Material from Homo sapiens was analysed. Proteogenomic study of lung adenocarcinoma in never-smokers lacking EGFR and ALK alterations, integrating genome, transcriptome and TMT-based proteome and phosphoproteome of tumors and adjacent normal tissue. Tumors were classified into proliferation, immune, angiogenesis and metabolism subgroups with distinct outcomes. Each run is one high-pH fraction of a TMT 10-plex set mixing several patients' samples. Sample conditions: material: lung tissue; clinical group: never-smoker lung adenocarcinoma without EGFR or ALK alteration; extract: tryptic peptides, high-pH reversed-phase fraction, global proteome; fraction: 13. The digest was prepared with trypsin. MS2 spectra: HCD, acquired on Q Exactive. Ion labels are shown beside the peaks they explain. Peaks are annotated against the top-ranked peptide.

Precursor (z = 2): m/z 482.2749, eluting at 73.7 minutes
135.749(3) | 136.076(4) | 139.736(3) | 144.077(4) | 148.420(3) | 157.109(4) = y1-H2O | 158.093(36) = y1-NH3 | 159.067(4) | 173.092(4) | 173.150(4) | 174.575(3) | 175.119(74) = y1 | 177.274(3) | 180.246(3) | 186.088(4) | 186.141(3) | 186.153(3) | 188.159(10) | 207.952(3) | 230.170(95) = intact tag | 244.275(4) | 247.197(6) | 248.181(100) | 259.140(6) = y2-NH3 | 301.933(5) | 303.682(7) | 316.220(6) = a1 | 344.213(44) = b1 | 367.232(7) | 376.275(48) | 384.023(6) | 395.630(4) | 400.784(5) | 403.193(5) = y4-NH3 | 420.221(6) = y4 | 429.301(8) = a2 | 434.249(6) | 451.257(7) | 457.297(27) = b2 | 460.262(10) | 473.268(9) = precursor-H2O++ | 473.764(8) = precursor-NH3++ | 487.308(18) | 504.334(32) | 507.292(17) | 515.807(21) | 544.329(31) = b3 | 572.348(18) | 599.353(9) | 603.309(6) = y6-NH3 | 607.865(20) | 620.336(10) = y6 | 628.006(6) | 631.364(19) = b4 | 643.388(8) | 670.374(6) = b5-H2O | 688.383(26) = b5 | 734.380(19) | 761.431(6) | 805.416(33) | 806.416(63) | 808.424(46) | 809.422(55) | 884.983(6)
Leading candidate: (+229.16)-NLSSGTR
Confidence: 75%
Close rivals: (+229.16)-NISSGTR (20%)
Leucine and isoleucine cannot be told apart here.